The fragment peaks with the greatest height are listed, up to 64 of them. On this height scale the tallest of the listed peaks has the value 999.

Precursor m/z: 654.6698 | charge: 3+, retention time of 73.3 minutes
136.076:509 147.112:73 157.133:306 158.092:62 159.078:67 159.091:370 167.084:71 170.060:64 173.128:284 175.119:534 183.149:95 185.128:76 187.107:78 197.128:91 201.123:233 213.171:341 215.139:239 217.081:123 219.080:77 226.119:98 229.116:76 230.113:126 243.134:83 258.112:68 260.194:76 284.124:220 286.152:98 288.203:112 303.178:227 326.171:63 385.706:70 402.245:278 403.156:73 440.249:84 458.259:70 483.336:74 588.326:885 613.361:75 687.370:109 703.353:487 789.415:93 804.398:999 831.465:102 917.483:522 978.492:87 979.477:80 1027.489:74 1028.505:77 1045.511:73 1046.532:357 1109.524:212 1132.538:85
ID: TDKISAATQEITDWVQR
Assignment confidence: 99%
Competing matches: none
Modified residues: none
Formula: C84H136N24O30
Calculated mass: 1960.9854 Da
Mass error: +1.1 ppm
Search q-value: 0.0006
Protein: Sorting nexin-2 (DPMN_100729, A0A9D4LGF3)
Protein positions: 440-456
Species: Dreissena polymorpha
Order taken from the database: T1-D2, K3-I4, S5-A7, T8-Q9
Fragment matches:
mz,ion
158.092,y1-NH3
159.078,SA internal
159.091,imm. W
173.128,IS-CO internal
175.119,y1
197.128,IT-H2O internal
201.123,IS internal
215.139,IT internal
217.081,b2
230.113,TQ internal
243.134,EI internal
286.152,y2-NH3
303.178,y2
385.706,b8-H2O²⁺
402.245,y3
440.249,b4-H2O
458.259,b4
588.326,y4
687.370,b7
703.353,y5
804.398,y6
917.483,y7
1028.505,b10-NH3
1045.511,b10
1046.532,y8

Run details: The sample derives from Dreissena polymorpha. Digested with trypsin. Recorded on Q Exactive HF.